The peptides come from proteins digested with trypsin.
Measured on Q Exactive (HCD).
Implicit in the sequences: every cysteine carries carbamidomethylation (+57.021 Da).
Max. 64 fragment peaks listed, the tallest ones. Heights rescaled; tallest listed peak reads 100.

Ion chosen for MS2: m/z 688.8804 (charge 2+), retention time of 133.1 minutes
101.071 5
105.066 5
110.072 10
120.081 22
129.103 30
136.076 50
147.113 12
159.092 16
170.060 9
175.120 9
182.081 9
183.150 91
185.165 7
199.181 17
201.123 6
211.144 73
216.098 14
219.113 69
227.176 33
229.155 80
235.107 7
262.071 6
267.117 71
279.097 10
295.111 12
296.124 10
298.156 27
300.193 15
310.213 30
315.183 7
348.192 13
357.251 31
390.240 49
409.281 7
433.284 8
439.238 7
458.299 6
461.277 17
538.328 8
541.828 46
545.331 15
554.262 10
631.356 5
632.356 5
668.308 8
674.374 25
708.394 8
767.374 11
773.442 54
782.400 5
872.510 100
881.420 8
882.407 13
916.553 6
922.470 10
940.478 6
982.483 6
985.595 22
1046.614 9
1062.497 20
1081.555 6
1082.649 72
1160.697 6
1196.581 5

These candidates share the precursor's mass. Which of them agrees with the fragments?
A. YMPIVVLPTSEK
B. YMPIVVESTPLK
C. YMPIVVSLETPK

Chosen: B (YMPIVVESTPLK).

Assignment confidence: very strong
What each peak is: y1 = 147.113, y3 = 357.251, y4 = 458.299, y5 = 545.331, y6 = 674.374, y7 = 773.442, y8 = 872.510, y9 = 985.595, y10 = 1082.649, y10 2+ = 541.828, b2 = 295.111, y1-H2O = 129.103, a2 = 267.117, int PIV = 310.213, int PIVV = 409.281, int PIVVE = 538.328, Imm-Y = 136.076